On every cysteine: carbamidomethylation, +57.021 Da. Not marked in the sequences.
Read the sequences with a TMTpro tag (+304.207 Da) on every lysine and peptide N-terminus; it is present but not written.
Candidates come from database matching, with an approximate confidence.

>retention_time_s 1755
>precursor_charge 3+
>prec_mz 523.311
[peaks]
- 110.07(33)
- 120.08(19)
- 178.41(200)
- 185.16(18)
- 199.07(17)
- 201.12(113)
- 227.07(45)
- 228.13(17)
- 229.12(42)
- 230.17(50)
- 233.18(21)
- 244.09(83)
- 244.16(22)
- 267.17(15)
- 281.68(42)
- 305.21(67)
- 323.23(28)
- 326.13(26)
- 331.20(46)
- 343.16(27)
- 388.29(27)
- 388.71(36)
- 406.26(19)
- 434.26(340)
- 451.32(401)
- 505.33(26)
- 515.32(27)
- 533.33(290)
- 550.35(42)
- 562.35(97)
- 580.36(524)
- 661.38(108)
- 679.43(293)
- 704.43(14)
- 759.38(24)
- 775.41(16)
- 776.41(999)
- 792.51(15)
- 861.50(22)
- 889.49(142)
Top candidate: EVQDIVEK (prob. 0.99)
PTMs: only the fixed ones; Chemical formula: C57[13C]14H120N12[15N]4O22; Theoretical neutral mass: 1566.9114 Da; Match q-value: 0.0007; Protein: Rab5 GDP/GTP exchange factor (RABGEF1, Q9UJ41); Organism: Homo sapiens
Annotated peaks: 451.32 = y1, 580.36 = y2, 679.43 = y3, 792.51 = y4, 434.26 = b1, 533.33 = b2, 661.38 = b3, 776.41 = b4, 889.49 = b5, 562.35 = y2-H2O, 281.68 = y2-H2O++, 515.32 = b2-H2O, 759.38 = b4-NH3, 406.26 = a1, 505.33 = a2, 861.50 = a5, 201.12 = internal DI-CO, 228.13 = internal VQ, 229.12 = internal DI, 244.09 = internal QD, 343.16 = internal VQD, 305.21 = whole tag

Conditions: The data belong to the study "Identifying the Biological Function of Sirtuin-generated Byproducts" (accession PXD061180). This sample is of Homo sapiens origin. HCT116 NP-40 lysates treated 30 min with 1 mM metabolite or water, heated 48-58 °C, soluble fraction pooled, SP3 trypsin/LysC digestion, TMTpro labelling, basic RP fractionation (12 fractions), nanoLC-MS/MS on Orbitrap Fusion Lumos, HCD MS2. The sample: strain: HCT116; material: cell lysate; extract: soluble fraction after 48-58 °C heat gradient; multiplexed treatments: water control, O-acetyl-ADP-ribose, ADP-ribose, nicotinamide, NAD, AMP (1 mM each). The proteins underwent trypsin digestion. Acquisition details: instrument Orbitrap Fusion Lumos, fragmentation HCD.